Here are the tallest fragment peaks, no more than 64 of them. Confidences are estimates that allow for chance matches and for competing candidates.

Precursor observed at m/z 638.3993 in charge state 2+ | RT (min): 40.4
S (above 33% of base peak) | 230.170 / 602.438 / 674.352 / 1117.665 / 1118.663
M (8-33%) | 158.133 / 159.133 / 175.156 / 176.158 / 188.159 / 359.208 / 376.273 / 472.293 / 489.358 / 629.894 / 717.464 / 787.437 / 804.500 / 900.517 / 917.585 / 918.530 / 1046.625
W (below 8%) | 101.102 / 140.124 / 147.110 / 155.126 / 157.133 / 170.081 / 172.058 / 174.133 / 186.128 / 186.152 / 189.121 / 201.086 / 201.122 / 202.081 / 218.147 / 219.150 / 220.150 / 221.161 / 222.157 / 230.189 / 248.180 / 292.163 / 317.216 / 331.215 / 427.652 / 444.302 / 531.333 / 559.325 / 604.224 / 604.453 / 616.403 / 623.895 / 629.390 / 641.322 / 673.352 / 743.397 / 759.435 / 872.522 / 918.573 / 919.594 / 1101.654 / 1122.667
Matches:
1) [+229.1629]-ELSDLIK[+229.1629] (confidence 0.98)
Calculated mass: 1274.7851 Da
Backbone bonds with an ion: 6 of 6
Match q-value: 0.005
Residues whose order the peaks leave open: none
What each peak is: 230.17 (tag ion), 331.22 (a1), 359.21 (b1), 376.27 (y1), 444.30 (a2), 472.29 (b2), 489.36 (y2), 531.33 (a3), 559.33 (b3), 602.44 (y3), 629.39 (p-18^2), 629.89 (p-18^2 13C), 674.35 (b4), 717.46 (y4), 759.44 (a5), 787.44 (b5), 804.50 (y5), 872.52 (a6), 900.52 (b6), 917.59 (y6)

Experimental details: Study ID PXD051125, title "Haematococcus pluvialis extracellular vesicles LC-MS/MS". Conditions of this sample: organism: Haematococcus pluvialis; material: extracellular vesicles from culture medium; treatment: high light (350 µmol/m2/s) and sodium acetate (45 mM) stress; extract: exosome protein extraction kit, tryptic peptides; method: TMT labelling, HPLC fractionation, LC-MS/MS. The enzyme used for digestion was trypsin.